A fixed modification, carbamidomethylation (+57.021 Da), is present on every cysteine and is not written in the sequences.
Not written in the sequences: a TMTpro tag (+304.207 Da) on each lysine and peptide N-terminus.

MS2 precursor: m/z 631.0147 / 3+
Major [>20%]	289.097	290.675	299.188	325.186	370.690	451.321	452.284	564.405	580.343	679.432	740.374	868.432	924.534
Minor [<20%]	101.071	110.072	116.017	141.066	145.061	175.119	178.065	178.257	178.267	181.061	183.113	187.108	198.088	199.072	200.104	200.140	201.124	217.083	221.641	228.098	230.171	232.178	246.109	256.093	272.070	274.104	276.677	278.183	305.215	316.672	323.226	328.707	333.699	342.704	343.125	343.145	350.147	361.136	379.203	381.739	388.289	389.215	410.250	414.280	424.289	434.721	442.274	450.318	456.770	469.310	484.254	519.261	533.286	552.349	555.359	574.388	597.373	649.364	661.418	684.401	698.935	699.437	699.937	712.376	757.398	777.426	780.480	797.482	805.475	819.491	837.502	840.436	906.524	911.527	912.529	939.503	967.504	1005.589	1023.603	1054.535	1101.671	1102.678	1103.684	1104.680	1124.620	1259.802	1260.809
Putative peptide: FQCQVSGTDLK
Estimated probability: 0.99
Runners-up: none close
Calculated monoisotopic mass: 1890.0166 Da
Mass error: +3.0 ppm
Cleavages seen: 10 of 10
From protein: Titin (Ttn, A2ASS6)
Location: 3370-3380
Observed mass: 1890.022 Da
Assignments: Imm-Q = 101.071, int. SG = 145.061, int. VS = 187.108, int. TD-H2O = 199.072, int. TD = 217.083, int. SGT-H2O = 228.098, int. SGT = 246.109, int. GTD-H2O = 256.093, int. GTD = 274.104, int. QC = 289.097, cleaved tag = 305.215, int. SGTD = 361.136, y4-H2O++ = 381.739, y5-H2O++ = 410.250, a1 = 424.289, y1 = 451.321, b1 = 452.284, a2 = 552.349, y2 = 564.405, b2 = 580.343, y3-H2O = 661.418, y3 = 679.432, a3 = 712.376, b3 = 740.374, y4 = 780.480, y5-H2O = 819.491, y5 = 837.502, a4 = 840.436, b4 = 868.432, y6-H2O = 906.524, y6 = 924.534, a5 = 939.503, b5 = 967.504, y7-H2O = 1005.589, y7 = 1023.603, b6 = 1054.535

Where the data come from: The sample was obtained from Mus musculus. Sample details: material: heart. The proteins underwent trypsin digestion. Data were collected with HCD fragmentation on Orbitrap Fusion Lumos.